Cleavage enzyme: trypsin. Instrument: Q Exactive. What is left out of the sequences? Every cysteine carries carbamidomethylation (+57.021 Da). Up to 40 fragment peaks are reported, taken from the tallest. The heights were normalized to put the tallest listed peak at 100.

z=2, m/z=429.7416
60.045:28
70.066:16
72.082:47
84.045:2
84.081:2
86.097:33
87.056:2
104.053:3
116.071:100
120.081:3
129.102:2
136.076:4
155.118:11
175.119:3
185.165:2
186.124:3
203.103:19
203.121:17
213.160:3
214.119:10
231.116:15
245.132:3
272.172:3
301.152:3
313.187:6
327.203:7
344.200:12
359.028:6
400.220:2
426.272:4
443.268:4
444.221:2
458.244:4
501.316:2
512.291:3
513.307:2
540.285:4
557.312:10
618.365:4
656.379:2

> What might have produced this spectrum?
  VMLVNVSP, probability 99%

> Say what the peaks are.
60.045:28 Imm-S
70.066:16 Imm-P
72.082:47 Imm-V
84.045:2 ?
84.081:2 ?
86.097:33 Imm-L/I
87.056:2 Imm-N
104.053:3 Imm-M
116.071:100 y1
120.081:3 ?
129.102:2 ?
136.076:4 ?
155.118:11 ?
175.119:3 ?
185.165:2 internal-LV-CO
186.124:3 internal-VN-CO
203.103:19 y2
203.121:17 a2
213.160:3 internal-LV
214.119:10 internal-VN
231.116:15 b2
245.132:3 internal-ML
272.172:3 ?
301.152:3 internal-NVS
313.187:6 internal-VNV
327.203:7 internal-LVN
344.200:12 b3
359.028:6 ?
400.220:2 internal-VNVS
426.272:4 internal-LVNV
443.268:4 b4
444.221:2 ?
458.244:4 internal-MLVN
501.316:2 ?
512.291:3 ?
513.307:2 ?
540.285:4 b5-NH3
557.312:10 b5
618.365:4 ?
656.379:2 b6

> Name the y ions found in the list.
y1 and y2.

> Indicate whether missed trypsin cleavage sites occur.
Missed cleavages: none.